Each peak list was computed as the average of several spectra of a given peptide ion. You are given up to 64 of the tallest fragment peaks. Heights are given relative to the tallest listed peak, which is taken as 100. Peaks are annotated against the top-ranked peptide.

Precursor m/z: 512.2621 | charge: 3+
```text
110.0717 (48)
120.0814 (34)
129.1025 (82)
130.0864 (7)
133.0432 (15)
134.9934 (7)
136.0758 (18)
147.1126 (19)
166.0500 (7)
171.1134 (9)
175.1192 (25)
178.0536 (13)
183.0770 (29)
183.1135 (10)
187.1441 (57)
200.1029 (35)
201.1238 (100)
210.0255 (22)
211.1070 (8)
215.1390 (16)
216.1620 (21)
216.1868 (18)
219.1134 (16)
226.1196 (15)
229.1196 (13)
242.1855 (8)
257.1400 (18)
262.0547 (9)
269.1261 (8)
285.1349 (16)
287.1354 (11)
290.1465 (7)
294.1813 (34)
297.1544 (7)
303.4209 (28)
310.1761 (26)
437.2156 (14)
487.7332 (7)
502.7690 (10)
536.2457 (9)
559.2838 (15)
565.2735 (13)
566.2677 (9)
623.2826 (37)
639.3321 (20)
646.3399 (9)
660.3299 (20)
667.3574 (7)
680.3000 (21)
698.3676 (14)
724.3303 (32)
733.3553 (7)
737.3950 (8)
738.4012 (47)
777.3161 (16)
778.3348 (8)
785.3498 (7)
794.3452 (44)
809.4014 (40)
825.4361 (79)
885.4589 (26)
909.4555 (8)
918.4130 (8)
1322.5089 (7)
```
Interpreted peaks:
immonium C(cam) 133.0432
y1 175.1192
b2 242.1855
y4 536.2457
y5-CH4SO 559.2838
y5 623.2826
y6-CH4SO 660.3299
b6 698.3676
y6 724.3303
Matches: {"KLPQAC(cam)LTSDM(ox)VR": "good, 90%"}
Modifications: carbamidomethylation on C6 and oxidation on M11
Elemental formula: C63H111N19O21S2
Calculated monoisotopic mass: 1533.7643 Da
Share of listed intensity explained: 13%
Order taken from the database: K1-L2, P3-C6, D10-V12

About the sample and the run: Derived from Escherichia coli. Ion dissociation was performed by HCD.